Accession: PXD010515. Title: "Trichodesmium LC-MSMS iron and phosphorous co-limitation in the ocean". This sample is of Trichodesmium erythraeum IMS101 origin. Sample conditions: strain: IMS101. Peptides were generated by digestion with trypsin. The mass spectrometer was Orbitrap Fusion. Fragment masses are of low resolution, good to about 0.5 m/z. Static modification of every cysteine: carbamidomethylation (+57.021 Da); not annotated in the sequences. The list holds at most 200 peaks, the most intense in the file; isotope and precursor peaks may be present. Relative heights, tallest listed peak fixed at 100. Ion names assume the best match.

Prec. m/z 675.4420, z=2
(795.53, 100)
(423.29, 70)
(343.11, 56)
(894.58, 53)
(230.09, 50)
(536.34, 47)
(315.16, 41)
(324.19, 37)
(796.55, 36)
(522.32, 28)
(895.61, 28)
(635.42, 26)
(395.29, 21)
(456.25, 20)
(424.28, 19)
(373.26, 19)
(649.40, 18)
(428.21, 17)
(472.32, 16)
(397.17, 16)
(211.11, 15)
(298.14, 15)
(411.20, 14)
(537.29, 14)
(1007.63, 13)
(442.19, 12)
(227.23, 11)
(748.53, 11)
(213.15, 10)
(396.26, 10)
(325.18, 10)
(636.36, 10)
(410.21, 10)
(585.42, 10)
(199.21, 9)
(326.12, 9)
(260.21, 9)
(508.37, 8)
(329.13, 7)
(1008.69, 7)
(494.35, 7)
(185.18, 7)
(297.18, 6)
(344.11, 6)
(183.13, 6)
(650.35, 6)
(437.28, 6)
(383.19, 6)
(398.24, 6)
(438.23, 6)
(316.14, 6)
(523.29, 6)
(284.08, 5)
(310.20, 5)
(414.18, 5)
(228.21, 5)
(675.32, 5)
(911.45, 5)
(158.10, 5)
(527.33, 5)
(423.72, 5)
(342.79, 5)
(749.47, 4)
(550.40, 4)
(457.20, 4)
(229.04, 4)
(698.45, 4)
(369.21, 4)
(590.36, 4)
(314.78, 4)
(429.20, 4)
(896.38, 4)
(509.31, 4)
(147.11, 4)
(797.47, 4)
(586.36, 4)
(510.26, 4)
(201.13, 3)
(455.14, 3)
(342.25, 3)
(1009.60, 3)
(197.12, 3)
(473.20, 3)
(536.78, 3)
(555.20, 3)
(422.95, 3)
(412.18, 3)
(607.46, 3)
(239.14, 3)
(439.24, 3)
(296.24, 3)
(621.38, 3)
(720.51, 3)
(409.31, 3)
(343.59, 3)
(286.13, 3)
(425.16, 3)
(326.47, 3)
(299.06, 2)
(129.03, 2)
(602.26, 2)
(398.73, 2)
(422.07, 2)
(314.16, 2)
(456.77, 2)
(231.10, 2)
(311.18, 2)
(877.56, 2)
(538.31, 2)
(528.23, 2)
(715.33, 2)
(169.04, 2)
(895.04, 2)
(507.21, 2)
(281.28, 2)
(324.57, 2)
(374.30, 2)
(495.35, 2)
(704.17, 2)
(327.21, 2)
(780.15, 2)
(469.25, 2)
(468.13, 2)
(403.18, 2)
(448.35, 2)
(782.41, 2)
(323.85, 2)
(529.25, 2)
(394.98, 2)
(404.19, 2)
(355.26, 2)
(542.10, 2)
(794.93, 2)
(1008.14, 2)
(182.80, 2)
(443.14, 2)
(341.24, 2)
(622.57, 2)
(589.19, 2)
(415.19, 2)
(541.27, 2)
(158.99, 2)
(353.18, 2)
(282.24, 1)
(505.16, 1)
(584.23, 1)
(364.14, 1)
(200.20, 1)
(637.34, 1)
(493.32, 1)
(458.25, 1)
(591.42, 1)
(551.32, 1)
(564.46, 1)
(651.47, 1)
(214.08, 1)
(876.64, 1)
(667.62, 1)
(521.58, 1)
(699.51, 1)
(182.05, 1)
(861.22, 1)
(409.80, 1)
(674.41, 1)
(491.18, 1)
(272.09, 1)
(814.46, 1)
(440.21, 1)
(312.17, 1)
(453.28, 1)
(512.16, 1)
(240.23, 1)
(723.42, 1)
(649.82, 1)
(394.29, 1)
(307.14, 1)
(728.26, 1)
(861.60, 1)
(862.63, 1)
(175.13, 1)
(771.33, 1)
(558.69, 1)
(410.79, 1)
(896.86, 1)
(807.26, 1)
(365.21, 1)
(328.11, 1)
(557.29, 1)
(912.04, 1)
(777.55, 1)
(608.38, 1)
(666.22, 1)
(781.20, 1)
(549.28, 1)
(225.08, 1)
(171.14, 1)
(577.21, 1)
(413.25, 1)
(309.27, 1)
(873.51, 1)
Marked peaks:
y1 +K: 147.11
y2 +L: 260.21
y3 +I: 373.26
y4 +V: 472.32
y5 +L: 585.42
y6 +L: 698.45
y7 +P: 795.53
y8 +V: 894.58
y9 +I: 1007.63
b3 +GGD: 230.09
b4 +L: 343.11
b5 +I: 456.25
b6 +V: 555.20
y1-H2O: 129.03
y8-NH3: 877.56
a4: 315.16
a5: 428.21
y3+i: 374.30
y4+i: 473.20
y5+i: 586.36
y6+i: 699.51
y7+i: 796.55
Leading candidate: GGDLIVPLLVILK
Est. probability: 0.99
Formula: C65H116N14O16
Calculated monoisotopic mass: 1348.8694 Da
Precursor error: +0.1 ppm
Share of listed intensity explained: 35%
Backbone bonds with an ion: 10 of 12
Precursor neutral mass: 1348.869 Da
Order taken from the database: G1-D3